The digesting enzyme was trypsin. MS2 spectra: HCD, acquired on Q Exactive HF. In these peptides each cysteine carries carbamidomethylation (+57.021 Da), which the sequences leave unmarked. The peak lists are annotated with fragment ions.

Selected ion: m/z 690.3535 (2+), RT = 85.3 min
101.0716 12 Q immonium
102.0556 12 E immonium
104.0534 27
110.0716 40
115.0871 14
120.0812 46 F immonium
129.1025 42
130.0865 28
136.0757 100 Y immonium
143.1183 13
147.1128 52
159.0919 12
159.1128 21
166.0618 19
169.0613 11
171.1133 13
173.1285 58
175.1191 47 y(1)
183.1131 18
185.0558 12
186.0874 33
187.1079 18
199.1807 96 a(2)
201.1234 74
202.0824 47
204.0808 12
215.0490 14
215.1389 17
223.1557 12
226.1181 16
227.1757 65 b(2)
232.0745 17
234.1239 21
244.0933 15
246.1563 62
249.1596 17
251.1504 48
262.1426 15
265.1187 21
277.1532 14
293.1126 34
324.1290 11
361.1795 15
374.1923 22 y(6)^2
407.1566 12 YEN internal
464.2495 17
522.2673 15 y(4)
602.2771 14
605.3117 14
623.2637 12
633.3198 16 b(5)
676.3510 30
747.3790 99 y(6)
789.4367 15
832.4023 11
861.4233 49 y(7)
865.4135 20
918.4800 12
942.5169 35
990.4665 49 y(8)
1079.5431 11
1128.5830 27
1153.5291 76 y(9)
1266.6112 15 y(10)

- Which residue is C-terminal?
  Arginine, symbol R.

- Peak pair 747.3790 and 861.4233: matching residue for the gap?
  The distance between the peaks is 114.0443, which fits the residue mass of asparagine (N), 114.0429.

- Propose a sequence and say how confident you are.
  {"ILYENPQFAER": 0.99}